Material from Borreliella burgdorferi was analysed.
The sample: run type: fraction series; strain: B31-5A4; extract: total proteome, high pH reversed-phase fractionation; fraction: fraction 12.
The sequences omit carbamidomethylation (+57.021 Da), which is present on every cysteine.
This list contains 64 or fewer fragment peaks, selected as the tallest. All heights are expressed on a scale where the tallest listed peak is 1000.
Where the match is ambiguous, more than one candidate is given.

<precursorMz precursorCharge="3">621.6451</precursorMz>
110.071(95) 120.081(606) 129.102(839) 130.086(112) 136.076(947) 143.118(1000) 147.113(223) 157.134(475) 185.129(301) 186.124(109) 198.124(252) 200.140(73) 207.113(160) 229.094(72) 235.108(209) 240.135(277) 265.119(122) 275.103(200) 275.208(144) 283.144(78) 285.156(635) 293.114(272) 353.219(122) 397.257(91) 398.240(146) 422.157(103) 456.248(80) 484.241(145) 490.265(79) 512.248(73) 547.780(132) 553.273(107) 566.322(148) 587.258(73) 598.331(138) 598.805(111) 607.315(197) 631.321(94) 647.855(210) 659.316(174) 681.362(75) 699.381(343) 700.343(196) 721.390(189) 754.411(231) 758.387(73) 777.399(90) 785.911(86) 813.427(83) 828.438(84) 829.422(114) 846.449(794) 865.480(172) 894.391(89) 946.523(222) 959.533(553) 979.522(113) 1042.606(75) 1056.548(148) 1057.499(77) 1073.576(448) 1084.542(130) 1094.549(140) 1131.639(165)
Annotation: 120.081: Imm-F | 129.102: y(1)-H2O | 130.086: y(1)-NH3 | 136.076: Imm-Y | 147.113: y(1) | 265.119: a(2) | 275.103: b(2)-H2O | 275.208: y(2) | 293.114: b(2) | 422.157: b(3) | 566.322: y(10)^2+ | 647.855: y(11)^2+ | 721.390: y(12)^2+ | 777.399: y(13)-NH3^2+ | 785.911: y(13)^2+ | 946.523: y(8) | 1131.639: y(10)
Potential peptides: {"[Acetyl]-SYEFYGKTEQEAIKK": "99%"}
Mods: acetylation on the N-terminus | Explained intensity: 33% | Order taken from the database: S1-Y2, G6-K7, T8-I13